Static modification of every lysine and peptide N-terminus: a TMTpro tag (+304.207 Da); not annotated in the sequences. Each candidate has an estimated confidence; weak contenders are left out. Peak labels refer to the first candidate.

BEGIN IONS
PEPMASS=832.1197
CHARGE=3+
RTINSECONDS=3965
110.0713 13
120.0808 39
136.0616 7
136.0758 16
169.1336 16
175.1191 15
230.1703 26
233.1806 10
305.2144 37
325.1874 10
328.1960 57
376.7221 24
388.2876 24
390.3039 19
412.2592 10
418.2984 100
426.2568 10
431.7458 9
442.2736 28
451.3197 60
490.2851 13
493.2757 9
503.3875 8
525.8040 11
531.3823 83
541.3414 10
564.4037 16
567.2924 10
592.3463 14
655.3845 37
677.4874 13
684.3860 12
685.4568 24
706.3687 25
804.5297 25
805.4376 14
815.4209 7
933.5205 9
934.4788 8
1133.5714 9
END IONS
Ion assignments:
mz,ion
442.2736,b_1
541.3414,b_2
655.3845,b_3
328.1960,b_3^2+
376.7221,b_4^2+
426.2568,b_5^2+
490.2851,b_6^2+
525.8040,b_7^2+
325.1874,int PVQ
110.0713,imm. H
120.0808,imm. F
305.2144,cleaved tag
Leading candidate: HVNPVQALSEFKAMDSI
Chance of being right: 0.90
Lower-ranked matches: -
Elemental formula: C99[13C]14H182N24[15N]4O32S; Theoretical neutral mass: 2493.3547 Da; Precursor mass error: -7.0 ppm; Matched intensity: 33%; Backbone bonds with an ion: 7 of 16; Precursor neutral mass: 2493.337 Da

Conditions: The sample was sourced from Homo sapiens. Recorded for this sample: strain: LNCaP; material: nuclear lysate. Digestion enzyme: trypsin. Spectra were recorded on Orbitrap Exploris 480 using HCD fragmentation.